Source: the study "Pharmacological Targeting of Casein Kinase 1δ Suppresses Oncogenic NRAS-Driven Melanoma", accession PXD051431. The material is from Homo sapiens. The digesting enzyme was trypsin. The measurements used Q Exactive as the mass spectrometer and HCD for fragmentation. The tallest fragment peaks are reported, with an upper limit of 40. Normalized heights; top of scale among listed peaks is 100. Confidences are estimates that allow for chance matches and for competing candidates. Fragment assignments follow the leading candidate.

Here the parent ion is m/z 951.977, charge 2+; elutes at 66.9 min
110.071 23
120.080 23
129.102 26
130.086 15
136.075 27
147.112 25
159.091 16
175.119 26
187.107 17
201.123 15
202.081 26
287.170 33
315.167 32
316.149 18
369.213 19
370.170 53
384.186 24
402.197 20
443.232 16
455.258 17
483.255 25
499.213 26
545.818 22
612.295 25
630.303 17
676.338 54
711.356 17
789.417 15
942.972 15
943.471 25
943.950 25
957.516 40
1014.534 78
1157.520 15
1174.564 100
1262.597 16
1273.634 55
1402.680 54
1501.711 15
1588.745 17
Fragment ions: 129.102 = y1-H2O | 130.086 = y1-NH3 | 147.112 = y1 | 159.091 = immonium W | 187.107 = internal-SV | 201.123 = internal-LS | 202.081 = b3 | 287.170 = a4 | 315.167 = b4 | 316.149 = internal-SVE | 369.213 = internal-PALS | 384.186 = b5-H2O | 402.197 = b5 | 483.255 = b6-H2O | 612.295 = b7-H2O | 630.303 = b7 | 676.338 = y5 | 711.356 = b8-H2O | 789.417 = y6 | 942.972 = parent-H2O++ | 943.471 = parent-H2O++ M+1 | 957.516 = y8 | 1014.534 = y9 | 1174.564 = y10 | 1273.634 = y11 | 1402.680 = y12
Matches:
#1 SGGLSVEVC[Carbamidomethyl]GPALSQQWK [0.99]
Formula: C82H131N23O27S | Calculated monoisotopic mass: 1901.9305 Da | Bond coverage: 11 of 17 | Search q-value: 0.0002 | Source protein: Polypeptide N-acetylgalactosaminyltransferase 2 (GALNT2, Q10471) | Species: Homo sapiens | Measured neutral mass: 1901.939 Da | Residues whose order the peaks leave open: S1-G3, P11-A12, S14-W17